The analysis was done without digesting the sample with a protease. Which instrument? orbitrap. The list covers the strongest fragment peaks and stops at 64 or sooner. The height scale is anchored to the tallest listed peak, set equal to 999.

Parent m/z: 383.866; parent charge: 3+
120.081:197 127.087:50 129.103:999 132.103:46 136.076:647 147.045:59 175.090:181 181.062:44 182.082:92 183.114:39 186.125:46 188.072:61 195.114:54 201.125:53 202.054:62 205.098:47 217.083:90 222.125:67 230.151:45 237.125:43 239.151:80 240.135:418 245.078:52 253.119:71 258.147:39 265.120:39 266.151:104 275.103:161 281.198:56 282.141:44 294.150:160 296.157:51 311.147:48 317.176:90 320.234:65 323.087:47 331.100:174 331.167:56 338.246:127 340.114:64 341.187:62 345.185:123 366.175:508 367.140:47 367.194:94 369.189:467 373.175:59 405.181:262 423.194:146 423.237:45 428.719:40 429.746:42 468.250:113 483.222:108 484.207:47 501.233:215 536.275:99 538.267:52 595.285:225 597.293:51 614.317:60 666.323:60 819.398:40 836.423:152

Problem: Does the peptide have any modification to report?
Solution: Yes, record oxidation on M9.

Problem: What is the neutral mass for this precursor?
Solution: Multiplying (m/z − 1.00728) by 3 gives a neutral mass of 1148.576 Da.

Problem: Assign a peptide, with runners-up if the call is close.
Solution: {"DEKQLIEKM[+15.9949]": "99%"}

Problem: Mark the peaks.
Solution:
a(2)	217.083
y(2)-CH4SO	230.151
b(2)	245.078
y(2)	294.150
b(3)	373.175
y(3)-H2O	405.181
y(3)	423.194
b(4)-H2O	483.222
b(4)-NH3	484.207
b(4)	501.233
y(4)	536.275
b(5)-NH3	597.293
b(5)	614.317

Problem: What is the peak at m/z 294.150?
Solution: At m/z 294.150 the ion is y(2), which denotes the last 2 residues (KM), charge 1+.

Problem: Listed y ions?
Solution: y2, y3 and y4.

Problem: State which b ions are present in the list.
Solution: b2, b3, b4 and b5.